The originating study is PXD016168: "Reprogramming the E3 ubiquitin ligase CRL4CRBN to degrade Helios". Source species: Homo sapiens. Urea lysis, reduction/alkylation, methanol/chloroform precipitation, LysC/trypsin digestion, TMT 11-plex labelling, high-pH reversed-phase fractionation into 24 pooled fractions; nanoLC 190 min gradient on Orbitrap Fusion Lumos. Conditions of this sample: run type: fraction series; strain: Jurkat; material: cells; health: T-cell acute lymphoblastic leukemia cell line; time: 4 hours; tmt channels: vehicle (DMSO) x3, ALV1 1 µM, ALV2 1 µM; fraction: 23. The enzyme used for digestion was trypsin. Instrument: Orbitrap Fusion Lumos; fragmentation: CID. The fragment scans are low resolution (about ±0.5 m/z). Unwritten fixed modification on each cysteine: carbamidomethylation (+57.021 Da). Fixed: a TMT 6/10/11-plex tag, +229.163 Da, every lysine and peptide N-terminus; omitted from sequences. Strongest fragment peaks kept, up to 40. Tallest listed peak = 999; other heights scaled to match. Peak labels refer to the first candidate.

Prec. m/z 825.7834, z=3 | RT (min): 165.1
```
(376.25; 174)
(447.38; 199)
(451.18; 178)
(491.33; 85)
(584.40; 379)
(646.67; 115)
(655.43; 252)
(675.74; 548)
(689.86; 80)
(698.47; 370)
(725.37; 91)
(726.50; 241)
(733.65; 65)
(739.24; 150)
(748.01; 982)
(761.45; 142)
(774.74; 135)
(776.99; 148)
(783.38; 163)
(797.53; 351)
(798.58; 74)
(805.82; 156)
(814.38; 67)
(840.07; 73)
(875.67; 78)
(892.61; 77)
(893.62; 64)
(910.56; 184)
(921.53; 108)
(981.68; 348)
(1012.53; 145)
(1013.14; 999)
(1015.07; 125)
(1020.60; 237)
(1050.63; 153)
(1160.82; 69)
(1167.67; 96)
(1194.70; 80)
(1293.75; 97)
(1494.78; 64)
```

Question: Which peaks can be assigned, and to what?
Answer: 376.25: y1 | 447.38: y2 | 584.40: y3 | 655.43: y4 | 726.50: y5 | 797.53: y6 | 910.56: y7 | 981.68: y8 | 491.33: y8^2 | 1194.70: y10 | 761.45: b6 | 921.53: b7 | 1020.60: b8 | 1167.67: b9 | 698.47: b11^2 | 1494.78: b12 | 748.01: b12^2 | 783.38: b13^2 | 840.07: b14^2 | 875.67: b15^2 | 1015.07: b18^2 | 1050.63: b19^2 | 892.61: y7-H2O | 798.58: y6 13C

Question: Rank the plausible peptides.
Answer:
1. AAANGFCVFNNVAIAAAHAK | almost certain, 99%

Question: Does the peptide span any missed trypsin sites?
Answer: None were missed.

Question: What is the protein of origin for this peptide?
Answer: Polyamine deacetylase HDAC10 (HDAC10, Q969S8), residues 139 to 158.